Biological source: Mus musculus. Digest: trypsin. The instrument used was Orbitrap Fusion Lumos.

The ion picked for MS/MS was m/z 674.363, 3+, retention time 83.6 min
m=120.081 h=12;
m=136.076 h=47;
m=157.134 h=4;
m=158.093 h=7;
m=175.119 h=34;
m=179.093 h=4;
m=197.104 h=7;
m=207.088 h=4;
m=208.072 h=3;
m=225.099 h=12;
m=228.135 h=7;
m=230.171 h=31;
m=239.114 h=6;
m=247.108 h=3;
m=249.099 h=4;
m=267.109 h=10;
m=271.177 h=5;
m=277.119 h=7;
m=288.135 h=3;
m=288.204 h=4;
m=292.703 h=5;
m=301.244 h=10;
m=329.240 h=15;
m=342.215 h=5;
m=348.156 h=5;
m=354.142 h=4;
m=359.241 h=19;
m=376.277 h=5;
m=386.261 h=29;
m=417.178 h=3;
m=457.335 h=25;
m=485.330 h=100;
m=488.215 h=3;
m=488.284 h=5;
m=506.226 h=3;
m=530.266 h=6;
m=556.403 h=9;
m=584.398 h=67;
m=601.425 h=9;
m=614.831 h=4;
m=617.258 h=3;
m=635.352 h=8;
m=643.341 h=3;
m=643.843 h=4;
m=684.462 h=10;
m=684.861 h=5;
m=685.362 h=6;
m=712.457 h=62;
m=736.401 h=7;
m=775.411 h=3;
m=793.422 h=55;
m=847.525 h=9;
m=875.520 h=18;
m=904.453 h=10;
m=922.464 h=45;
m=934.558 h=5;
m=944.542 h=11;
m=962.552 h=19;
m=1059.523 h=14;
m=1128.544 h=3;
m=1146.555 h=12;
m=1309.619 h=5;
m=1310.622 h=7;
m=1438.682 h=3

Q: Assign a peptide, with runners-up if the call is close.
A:
1. [TMT6plex]-VGVVQYSHEGTFEAIR (confidence 0.99)

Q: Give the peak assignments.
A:
485.330 b3
584.398 b4
712.457 b5
793.422 y7
136.076 imm(Y)
922.464 y8
175.119 y1
230.171 intact tag
386.261 b2
457.335 a3
359.241 y3
962.552 b7
875.520 b6
329.240 b1
1059.523 y9
1146.555 y10
225.099 int SH
120.081 imm(F)
944.542 b7-18
301.244 a1
904.453 y8-18
684.462 a5
267.109 int HE
556.403 a4
847.525 a6
635.352 y5
228.135 int VQ
197.104 int SH-28
1310.622 y11 13C
277.119 int FE
736.401 y6
158.093 y1-17
530.266 y9^2
685.362 b11-18^2 13C
239.114 int HE-28
271.177 y2-17
1309.619 y11
684.861 b11-18^2
348.156 int FEA
488.284 y4
934.558 a7
342.215 y3-17
614.831 b9^2
354.142 int SHE
249.099 int HE-18
207.088 int SH-18
643.843 b10^2 13C
288.204 y2
775.411 y7-18
1128.544 y10-18
643.341 b10^2

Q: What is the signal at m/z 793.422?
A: Assignment for m/z 793.422: y7, i.e. the last 7 residues (GTFEAIR), charge 1+.

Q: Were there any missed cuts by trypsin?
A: Zero missed sites.

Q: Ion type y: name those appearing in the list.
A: y1, y2, y3, y4, y5, y6, y7, y8, y9, y10 and y11.